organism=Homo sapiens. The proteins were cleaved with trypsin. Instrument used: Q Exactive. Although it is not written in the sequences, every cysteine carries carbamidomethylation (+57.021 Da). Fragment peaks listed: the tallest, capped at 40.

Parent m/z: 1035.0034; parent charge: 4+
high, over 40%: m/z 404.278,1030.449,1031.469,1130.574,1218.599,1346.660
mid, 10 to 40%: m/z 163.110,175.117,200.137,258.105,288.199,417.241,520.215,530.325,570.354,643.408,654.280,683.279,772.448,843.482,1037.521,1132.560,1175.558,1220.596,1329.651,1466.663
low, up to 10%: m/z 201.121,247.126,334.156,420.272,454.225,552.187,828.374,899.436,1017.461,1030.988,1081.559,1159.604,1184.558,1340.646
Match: EVEQWFATQTEELNKQVVSSSEQLQSCQAEIIELR (prob. 90%)
PTMs: only the fixed ones | Formula: C177H282N48O64S | Theoretical neutral mass: 4136.0008 Da | Precursor error: -3.9 ppm | Share of listed intensity explained: 44% | Taxon: Homo sapiens | Order not fixed by the main ion series: E1-V17, V18-L24, S26-Q28
Annotation: 1218.599 [y10], 1346.660 [y11], 530.325 [y4], 417.241 [y3], 843.482 [y7], 288.199 [y2], 772.448 [y6], 643.408 [y5], 654.280 [b5-H2O], 258.105 [int EQ], 175.117 [y1], 201.121 [a2], 1030.988 [b17++]